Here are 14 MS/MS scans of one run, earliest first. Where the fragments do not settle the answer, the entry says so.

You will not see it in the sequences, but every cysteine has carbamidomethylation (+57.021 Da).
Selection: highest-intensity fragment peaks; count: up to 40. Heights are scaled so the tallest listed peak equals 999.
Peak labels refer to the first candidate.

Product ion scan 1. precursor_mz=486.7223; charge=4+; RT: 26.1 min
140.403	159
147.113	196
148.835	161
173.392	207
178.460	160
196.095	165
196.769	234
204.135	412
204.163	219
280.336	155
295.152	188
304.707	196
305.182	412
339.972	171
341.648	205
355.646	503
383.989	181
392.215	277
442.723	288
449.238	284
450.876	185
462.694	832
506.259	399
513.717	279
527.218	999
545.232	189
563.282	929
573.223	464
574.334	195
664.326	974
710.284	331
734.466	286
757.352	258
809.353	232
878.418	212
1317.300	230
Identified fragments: y1 +K at 147.113 | y2 +G at 204.135 | y3 +T at 305.182 | y4 +S at 392.215 | y5 +G at 449.238 | y6 +G at 506.259 | y7 +G at 563.282 | y8 +T at 664.326 | b5 at 573.223 | b6 +H at 710.284 | b6^2+ at 355.646 | b7 +V at 809.353 | b8^2+ +D at 462.694 | b9^2+ +E at 527.218 | a5 at 545.232
First choice: HGCAFHVDEVQTGGGSTGK
Probability correct: 99%
Monoisotopic mass: 1942.8592 Da | Intensity explained: 63% | Backbone bonds with an ion: 13 of 18 | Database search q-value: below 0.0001

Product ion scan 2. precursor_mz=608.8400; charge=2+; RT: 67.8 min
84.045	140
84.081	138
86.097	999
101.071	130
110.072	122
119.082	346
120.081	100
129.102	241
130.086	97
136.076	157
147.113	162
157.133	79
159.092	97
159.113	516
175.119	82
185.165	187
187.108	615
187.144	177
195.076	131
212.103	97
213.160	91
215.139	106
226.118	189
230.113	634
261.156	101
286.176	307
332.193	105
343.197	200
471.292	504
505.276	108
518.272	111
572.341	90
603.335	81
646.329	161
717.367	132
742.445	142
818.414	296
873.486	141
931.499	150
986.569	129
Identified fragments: y1 +K at 147.113 | y2 +N at 261.156 | y3 +A at 332.193 | y4 +W at 518.272 | y6 +GA at 646.329 | y7 +A at 717.367 | y8 +T at 818.414 | y9 +I at 931.499 | b2 +SV at 187.108 | b3 +V at 286.176 | y1-H2O at 129.102 | y1-NH3 at 130.086 | a2 at 159.113 | VI-CO internal at 185.165 | IT-CO internal at 187.144 | TAG-H2O internal at 212.103 | VI internal at 213.160 | IT internal at 215.139 | TAG internal at 230.113 | ITAG internal at 343.197 | Imm-K-NH3 at 84.081 | Imm-L/I at 86.097 | Imm-W at 159.092
First choice: SVVITAGAWANK
Probability correct: 99%
Monoisotopic mass: 1215.6612 Da | Intensity explained: 68% | Backbone bonds with an ion: 9 of 11 | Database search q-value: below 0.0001

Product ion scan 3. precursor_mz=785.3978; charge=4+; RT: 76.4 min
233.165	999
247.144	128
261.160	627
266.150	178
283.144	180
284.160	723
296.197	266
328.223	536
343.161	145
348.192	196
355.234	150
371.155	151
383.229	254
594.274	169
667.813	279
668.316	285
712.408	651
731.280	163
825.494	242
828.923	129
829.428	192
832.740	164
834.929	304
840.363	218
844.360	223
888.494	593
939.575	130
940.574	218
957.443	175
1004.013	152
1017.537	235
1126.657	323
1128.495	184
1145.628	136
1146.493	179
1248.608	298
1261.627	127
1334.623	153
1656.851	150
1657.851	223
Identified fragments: y7 at 888.494 | y9 +KE at 1145.628 | y13 at 1656.851 | y13^2+ at 828.923 | y16^2+ +NVH at 1004.013 | y20^2+ at 1248.608 | y20^3+ at 832.740 | b2 +FL at 261.160 | b3 +S at 348.192 | b9 at 1017.537 | a2 at 233.165 | SPV-H2O internal at 266.150 | SPV internal at 284.160 | PVV internal at 296.197 | SPVV internal at 383.229 | y13^2+ isotope at 829.428 | y13 isotope at 1657.851
First choice: FLSPVVPNYDNVHPNYHKEPFQQQLK
Probability correct: 90%
Monoisotopic mass: 3137.5723 Da | Intensity explained: 51% | Backbone bonds with an ion: 8 of 25 | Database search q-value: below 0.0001

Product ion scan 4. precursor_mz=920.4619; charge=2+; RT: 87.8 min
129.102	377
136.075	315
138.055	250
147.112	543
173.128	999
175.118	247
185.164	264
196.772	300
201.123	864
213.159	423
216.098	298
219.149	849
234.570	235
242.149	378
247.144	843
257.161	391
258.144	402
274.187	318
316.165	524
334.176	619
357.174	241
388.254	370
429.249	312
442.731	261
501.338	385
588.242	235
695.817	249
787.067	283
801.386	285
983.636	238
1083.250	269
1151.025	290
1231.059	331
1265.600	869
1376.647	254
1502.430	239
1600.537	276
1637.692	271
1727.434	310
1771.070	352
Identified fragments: y1 +K at 147.112 | y3 +IQ at 388.254 | y4 +L at 501.338 | y11 at 1265.600 | b2 +FV at 247.144 | b3 +S at 334.176 | y1-H2O at 129.102 | y2-H2O at 257.161 | y2-NH3 at 258.144 | b3-H2O at 316.165 | b4-H2O at 429.249 | a2 at 219.149
First choice: FVSLQSTDCTAELIQK
Probability correct: 90%
Monoisotopic mass: 1838.9084 Da | Intensity explained: 41% | Backbone bonds with an ion: 6 of 15 | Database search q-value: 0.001

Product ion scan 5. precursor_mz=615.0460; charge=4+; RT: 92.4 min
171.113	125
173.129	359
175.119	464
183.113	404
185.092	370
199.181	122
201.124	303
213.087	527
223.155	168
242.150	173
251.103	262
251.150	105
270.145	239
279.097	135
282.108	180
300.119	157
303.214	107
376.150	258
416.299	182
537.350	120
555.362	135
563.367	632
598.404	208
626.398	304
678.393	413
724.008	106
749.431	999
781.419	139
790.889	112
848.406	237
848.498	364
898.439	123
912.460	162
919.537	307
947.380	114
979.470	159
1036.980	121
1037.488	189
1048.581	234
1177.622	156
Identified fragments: y1 +R at 175.119 | y2 +K at 303.214 | y3 +L at 416.299 | y4 +F at 563.367 | y5 +D at 678.393 | y6 +A at 749.431 | y7 +V at 848.498 | y8 +A at 919.537 | y9 +E at 1048.581 | y10 +E at 1177.622 | y13^2+ +CDK at 790.889 | y14^2+ +D at 848.406 | y16^2+ +YV at 979.470 | y17^2+ +D at 1036.980 | y18^3+ +P at 724.008 | b2 +LS at 201.124 | b2-H2O at 183.113 | b3-H2O at 270.145 | a2 at 173.129 | AV internal at 171.113 | SP internal at 185.092 | PD internal at 213.087 | AVA internal at 242.150 | DY-CO internal at 251.103 | DY internal at 279.097 | SPD-H2O internal at 282.108 | SPD internal at 300.119 | PDY internal at 376.150 | y17^2+ isotope at 1037.488
First choice: LSSPDYVDCDKEEAVADFLKR
Probability correct: 99%
Monoisotopic mass: 2456.1530 Da | Intensity explained: 83% | Backbone bonds with an ion: 16 of 20 | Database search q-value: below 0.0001

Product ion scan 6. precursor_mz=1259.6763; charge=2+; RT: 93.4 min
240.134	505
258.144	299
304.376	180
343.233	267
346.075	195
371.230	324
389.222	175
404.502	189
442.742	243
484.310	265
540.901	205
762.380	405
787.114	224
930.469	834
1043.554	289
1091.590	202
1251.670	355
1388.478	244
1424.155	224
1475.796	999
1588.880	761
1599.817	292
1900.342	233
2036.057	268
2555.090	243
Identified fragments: y7 at 762.380 | y9 +PA at 930.469 | y10 +I at 1043.554 | y15 at 1599.817 | b3 +GTV at 258.144 | b4 +I at 371.230 | b5 +I at 484.310 | b11 at 1091.590 | b14 +RID at 1475.796 | b15 +I at 1588.880 | b3-H2O at 240.134 | a4 at 343.233
First choice: GTVIIIANHGDRIDIPAGAMLENK
Probability correct: 90%
Monoisotopic mass: 2517.3373 Da | Intensity explained: 65% | Backbone bonds with an ion: 8 of 23 | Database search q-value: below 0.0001

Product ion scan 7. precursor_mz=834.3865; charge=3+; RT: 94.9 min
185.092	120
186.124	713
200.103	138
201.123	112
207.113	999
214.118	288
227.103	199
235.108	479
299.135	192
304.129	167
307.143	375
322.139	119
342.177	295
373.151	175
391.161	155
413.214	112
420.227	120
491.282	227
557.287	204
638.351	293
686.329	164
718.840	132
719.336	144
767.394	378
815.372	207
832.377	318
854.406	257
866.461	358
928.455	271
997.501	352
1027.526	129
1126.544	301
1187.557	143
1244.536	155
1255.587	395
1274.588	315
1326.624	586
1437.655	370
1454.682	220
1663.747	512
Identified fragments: y2 +CK at 307.143 | y3 +I at 420.227 | y4 +H at 557.287 | y5 +E at 686.329 | y6 +E at 815.372 | y7 +L at 928.455 | y8 +V at 1027.526 | y9 +C at 1187.557 | y10 +S at 1274.588 | y11 +Y at 1437.655 | y13 +PE at 1663.747 | y13^2+ at 832.377 | b2 +SF at 235.108 | b3 +S at 322.139 | b3-H2O at 304.129 | b4-H2O at 391.161 | a2 at 207.113 | SL internal at 201.123 | PE internal at 227.103
First choice: SFSSLGGTTPEYSCVLEEHICK
Probability correct: 99%
Monoisotopic mass: 2500.1250 Da | Intensity explained: 48% | Backbone bonds with an ion: 13 of 21 | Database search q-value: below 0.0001

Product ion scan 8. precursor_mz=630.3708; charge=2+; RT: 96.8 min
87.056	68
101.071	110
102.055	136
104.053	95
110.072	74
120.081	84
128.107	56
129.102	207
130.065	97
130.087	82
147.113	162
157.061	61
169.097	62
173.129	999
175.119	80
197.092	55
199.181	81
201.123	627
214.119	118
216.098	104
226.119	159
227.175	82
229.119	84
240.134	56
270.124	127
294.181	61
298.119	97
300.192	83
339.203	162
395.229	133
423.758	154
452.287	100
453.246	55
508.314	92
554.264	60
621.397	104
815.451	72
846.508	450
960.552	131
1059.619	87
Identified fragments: y1 +K at 147.113 | y2 +F at 294.181 | y3 +T at 395.229 | y4 +I at 508.314 | y5 +L at 621.397 | y7 +PQ at 846.508 | y7^2+ at 423.758 | y8 +N at 960.552 | y9 +V at 1059.619 | b2 +SI at 201.123 | b3 +V at 300.192 | y1-H2O at 129.102 | y1-NH3 at 130.087 | a2 at 173.129 | LI-CO internal at 199.181 | VN internal at 214.119 | PQ internal at 226.119 | LI internal at 227.175 | PQL internal at 339.203 | PQLI internal at 452.287 | NPQL internal at 453.246 | Imm-N at 87.056 | Imm-Q at 101.071 | Imm-F at 120.081
First choice: SIVNPQLITFK
Probability correct: 99%
Monoisotopic mass: 1258.7285 Da | Intensity explained: 77% | Backbone bonds with an ion: 8 of 10 | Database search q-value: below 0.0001

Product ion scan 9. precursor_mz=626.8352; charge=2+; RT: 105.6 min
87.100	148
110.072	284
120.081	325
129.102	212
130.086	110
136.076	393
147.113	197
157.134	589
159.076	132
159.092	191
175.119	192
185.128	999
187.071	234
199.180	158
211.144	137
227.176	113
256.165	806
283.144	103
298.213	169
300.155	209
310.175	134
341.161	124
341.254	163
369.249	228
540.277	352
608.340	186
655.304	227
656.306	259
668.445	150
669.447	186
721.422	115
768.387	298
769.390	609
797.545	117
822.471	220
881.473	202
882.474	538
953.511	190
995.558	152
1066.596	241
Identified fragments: y1 +K at 147.113 | y2 +Y at 310.175 | y5 +GQL at 608.340 | y6 +I at 721.422 | y7 +T at 822.471 | y8 +M at 953.511 | y9 +I at 1066.596 | b2 +DA at 187.071 | b3 +I at 300.155 | y1-H2O at 129.102 | y1-NH3 at 130.086 | a2 at 159.076 | Imm-Y at 136.076
First choice: DAIMTIGQLYK
Probability correct: 99%
Monoisotopic mass: 1251.6533 Da | Intensity explained: 25% | Backbone bonds with an ion: 7 of 10 | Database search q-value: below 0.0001
Looks chimeric with: LAALLLDYTTR (2+, m/z 625.36): y1 at 175.119 | b2 at 185.128 | b3 at 256.165 | b4 at 369.249 | y4 at 540.277 | y5 at 655.304 | y6 at 768.387 | y7 at 881.473

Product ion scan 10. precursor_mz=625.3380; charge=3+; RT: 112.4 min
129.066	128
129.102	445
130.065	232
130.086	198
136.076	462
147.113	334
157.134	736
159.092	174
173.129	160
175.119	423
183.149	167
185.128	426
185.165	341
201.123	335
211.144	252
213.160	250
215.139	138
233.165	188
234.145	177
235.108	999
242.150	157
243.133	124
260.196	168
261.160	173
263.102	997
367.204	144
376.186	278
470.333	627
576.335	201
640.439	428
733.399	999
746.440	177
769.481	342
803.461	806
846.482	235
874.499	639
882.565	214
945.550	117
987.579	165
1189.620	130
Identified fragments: y1 +K at 147.113 | y2 +I at 260.196 | y4 +PL at 470.333 | y6 +GL at 640.439 | y7 +E at 769.481 | y8 +L at 882.565 | b2 +VL at 213.160 | y1-H2O at 129.102 | y1-NH3 at 130.086 | a2 at 185.165
First choice: VLTSGCDSTALEGLPLIK
Probability correct: 90%
Monoisotopic mass: 1872.9867 Da | Intensity explained: 24% | Backbone bonds with an ion: 7 of 17 | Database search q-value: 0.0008

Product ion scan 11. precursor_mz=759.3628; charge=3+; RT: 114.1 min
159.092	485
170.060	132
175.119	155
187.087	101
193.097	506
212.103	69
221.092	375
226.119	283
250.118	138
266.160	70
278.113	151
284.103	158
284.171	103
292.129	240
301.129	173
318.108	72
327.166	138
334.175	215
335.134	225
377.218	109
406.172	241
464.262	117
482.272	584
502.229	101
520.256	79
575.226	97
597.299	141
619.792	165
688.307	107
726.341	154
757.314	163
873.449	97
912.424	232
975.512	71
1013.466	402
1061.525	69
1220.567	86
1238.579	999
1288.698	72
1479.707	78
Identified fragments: y2 +HK at 284.171 | y4 +PT at 482.272 | y5 +D at 597.299 | y6 +E at 726.341 | y7 +W at 912.424 | y8 +T at 1013.466 | y10 +PQ at 1238.579 | y10^2+ at 619.792 | b2 +GY at 221.092 | b3 +I at 334.175 | b4 +W at 520.256 | y2-H2O at 266.160 | y4-H2O at 464.262 | y10-H2O at 1220.567 | a2 at 193.097 | PQ internal at 226.119 | NY-CO internal at 250.118 | NY internal at 278.113 | YGA internal at 292.129 | WN internal at 301.129 | PQT internal at 327.166 | NYG internal at 335.134 | NYGA internal at 406.172 | PQTWED internal at 757.314 | Imm-W at 159.092
First choice: GYIWNYGAIPQTWEDPTHK
Probability correct: 99%
Monoisotopic mass: 2275.0698 Da | Intensity explained: 81% | Backbone bonds with an ion: 10 of 18 | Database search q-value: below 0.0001

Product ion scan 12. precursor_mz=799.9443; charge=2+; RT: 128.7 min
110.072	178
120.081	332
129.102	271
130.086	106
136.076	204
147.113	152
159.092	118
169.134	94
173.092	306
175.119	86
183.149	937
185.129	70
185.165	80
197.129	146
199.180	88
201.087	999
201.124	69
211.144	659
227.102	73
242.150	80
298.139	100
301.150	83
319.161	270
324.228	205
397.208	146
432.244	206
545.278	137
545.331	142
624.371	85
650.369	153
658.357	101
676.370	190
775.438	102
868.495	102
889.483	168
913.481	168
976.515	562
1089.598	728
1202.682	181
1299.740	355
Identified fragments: y1 +K at 147.113 | y3 +GD at 319.161 | y4 +I at 432.244 | y5 +L at 545.331 | y6 +M at 676.370 | y7 +V at 775.438 | y8 +N at 889.483 | y9 +S at 976.515 | y10 +I at 1089.598 | y11 +I at 1202.682 | y12 +P at 1299.740 | y12^2+ at 650.369 | b2 +AE at 201.087 | b4 +VP at 397.208 | y1-H2O at 129.102 | y1-NH3 at 130.086 | y3-H2O at 301.150 | y6-H2O at 658.357 | a2 at 173.092 | VP-CO internal at 169.134 | PI-CO internal at 183.149 | VP internal at 197.129 | IS internal at 201.124 | PI internal at 211.144 | PII internal at 324.228 | PIISNV internal at 624.371
First choice: AEVPIISNVMLIGDK
Probability correct: 99%
Monoisotopic mass: 1597.8749 Da | Intensity explained: 80% | Backbone bonds with an ion: 12 of 14 | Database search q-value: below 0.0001

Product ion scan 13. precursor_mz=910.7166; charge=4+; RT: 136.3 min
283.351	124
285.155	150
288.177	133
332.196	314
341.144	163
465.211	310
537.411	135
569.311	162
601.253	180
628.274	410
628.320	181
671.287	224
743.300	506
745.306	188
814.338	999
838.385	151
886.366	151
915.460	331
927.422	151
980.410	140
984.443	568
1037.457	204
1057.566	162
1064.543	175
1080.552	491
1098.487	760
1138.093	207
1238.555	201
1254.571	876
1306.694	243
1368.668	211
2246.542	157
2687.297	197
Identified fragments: y4 at 465.211 | y5 +Y at 628.274 | y6 +D at 743.300 | y7 +A at 814.338 | y8 +L at 927.422 | y9 +G at 984.443 | y10 +N at 1098.487 | y12 +GV at 1254.571 | b3 +AFL at 332.196 | b22^2+ at 1080.552 | NGL internal at 285.155
First choice: AFLPAMIANNHGHLVSIASSAGLIGVNGLADYCASK
Probability correct: 90%
Monoisotopic mass: 3638.8338 Da | Intensity explained: 58% | Backbone bonds with an ion: 10 of 35 | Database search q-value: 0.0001

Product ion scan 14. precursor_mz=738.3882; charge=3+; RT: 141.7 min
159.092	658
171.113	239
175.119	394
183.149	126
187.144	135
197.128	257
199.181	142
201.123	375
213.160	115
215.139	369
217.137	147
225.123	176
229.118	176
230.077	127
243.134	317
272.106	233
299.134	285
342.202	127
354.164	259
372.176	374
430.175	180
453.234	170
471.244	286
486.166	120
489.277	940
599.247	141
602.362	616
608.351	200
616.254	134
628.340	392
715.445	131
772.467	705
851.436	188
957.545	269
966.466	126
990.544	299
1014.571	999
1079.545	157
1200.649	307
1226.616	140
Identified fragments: y1 +R at 175.119 | y5 at 489.277 | y6 +L at 602.362 | y7 +L at 715.445 | y8 +G at 772.467 | y10 +GQ at 957.545 | y11 +G at 1014.571 | y12 +W at 1200.649 | b2 +EL at 243.134 | b3 +E at 372.176 | b4 +V at 471.244 | b2-H2O at 225.123 | b3-H2O at 354.164 | b4-H2O at 453.234 | a2 at 215.139 | GL internal at 171.113 | EV-CO internal at 201.123 | VL internal at 213.160 | EV internal at 229.118 | PSN internal at 299.134 | LEV internal at 342.202 | PSNM internal at 430.175 | PSNMW internal at 616.254 | Imm-W at 159.092
First choice: ELEVLPSNMWGGQGLLGASVR
Probability correct: 45%
Could also be: ELEVIPSNMWGGQGLLGASVR (45%)
I/L variants: identical fragment masses.

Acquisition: Sample origin: Dicentrarchus labrax. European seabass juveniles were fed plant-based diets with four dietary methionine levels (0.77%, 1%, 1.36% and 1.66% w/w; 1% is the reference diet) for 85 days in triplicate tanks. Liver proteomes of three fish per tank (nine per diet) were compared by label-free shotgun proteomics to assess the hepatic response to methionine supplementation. The sample: material: liver; time: 85 days of feeding. Digestion enzyme: trypsin. Data acquired on Q Exactive.